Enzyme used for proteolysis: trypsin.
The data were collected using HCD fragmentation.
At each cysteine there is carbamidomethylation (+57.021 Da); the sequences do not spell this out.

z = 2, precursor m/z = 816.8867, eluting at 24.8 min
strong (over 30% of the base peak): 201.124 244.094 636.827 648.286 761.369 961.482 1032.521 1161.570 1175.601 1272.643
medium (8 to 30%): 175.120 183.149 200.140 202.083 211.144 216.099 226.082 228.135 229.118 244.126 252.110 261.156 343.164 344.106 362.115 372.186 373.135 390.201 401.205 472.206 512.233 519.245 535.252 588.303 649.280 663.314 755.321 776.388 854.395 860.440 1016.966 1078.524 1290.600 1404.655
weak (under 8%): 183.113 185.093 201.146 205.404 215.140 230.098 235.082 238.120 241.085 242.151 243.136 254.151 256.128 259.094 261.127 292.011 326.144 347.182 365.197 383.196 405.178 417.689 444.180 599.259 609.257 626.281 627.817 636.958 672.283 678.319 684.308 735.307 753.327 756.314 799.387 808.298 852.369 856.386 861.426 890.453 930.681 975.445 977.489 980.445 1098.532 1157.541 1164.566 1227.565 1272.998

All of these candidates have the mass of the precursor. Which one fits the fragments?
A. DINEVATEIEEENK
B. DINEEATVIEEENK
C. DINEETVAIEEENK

B, peptide DINEEATVIEEENK.

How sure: secure, 99%
Assignments:
a2 201.124
b2 229.118
y2-NH3 244.126
y2 261.156
b3 343.164
y3-H2O 372.186
NEE internal 373.135
y3 390.201
EATV internal 401.205
b4 472.206
y4 519.245
y5 648.286
b6 672.283
b7-H2O 755.321
b7-NH3 756.314
y6 761.369
b8-H2O 854.395
y7 860.440
y8 961.482
y9 1032.521
y10 1161.570
y11 1290.600
y12 1404.655